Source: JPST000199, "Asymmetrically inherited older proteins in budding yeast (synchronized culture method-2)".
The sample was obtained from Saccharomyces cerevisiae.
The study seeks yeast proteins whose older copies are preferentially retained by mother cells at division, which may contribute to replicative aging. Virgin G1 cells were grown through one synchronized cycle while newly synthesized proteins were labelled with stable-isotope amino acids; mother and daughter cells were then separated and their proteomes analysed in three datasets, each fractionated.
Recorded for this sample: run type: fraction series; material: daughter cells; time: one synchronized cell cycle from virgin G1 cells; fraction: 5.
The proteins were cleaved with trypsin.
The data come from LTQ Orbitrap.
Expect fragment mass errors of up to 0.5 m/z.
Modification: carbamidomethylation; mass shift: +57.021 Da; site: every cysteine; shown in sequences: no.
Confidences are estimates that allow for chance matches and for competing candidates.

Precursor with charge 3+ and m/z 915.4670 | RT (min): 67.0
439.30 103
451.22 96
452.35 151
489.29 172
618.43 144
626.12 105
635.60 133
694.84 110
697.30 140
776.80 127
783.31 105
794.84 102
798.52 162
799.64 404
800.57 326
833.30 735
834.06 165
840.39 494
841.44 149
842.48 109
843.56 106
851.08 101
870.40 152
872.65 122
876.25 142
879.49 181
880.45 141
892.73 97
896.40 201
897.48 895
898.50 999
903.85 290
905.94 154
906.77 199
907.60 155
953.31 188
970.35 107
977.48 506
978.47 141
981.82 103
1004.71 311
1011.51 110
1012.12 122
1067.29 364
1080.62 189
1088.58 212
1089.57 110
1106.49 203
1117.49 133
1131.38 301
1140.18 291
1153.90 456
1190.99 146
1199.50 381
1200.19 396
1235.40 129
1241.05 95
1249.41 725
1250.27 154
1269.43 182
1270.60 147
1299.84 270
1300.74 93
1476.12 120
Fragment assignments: -
Plausible peptides: unassigned
Precursor neutral mass: 2743.379 Da